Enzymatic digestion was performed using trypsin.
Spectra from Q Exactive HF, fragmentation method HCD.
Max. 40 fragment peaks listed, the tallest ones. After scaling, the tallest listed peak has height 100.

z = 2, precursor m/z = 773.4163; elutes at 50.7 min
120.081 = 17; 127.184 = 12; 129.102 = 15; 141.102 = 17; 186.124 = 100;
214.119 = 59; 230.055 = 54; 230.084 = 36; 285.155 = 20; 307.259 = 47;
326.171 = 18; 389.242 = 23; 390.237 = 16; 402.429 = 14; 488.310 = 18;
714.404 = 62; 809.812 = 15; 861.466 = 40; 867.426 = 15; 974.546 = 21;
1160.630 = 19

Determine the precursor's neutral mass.
The value is 1544.818 Da, the product of (m/z − 1.00728) and 2.

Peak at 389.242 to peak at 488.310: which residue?
A gap of 99.068 fits valine (V), residue mass 99.068.

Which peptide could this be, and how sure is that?
1. NVATGEIFPEVLEK, probability 0.90

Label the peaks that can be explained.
{"389.242": "y3", "488.310": "y4", "714.404": "y6", "861.466": "y7", "974.546": "y8", "1160.630": "y10", "214.119": "b2", "285.155": "b3", "129.102": "y1-H2O", "186.124": "a2", "326.171": "int(PEV)", "120.081": "F immonium"}

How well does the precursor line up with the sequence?
The calculated m/z equals 773.4116; accordingly, the error equals +6.1 ppm.

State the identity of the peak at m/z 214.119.
m/z 214.119 is labelled b2, which refers to the first 2 residues (NV), charge 1+.

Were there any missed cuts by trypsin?
No missed sites.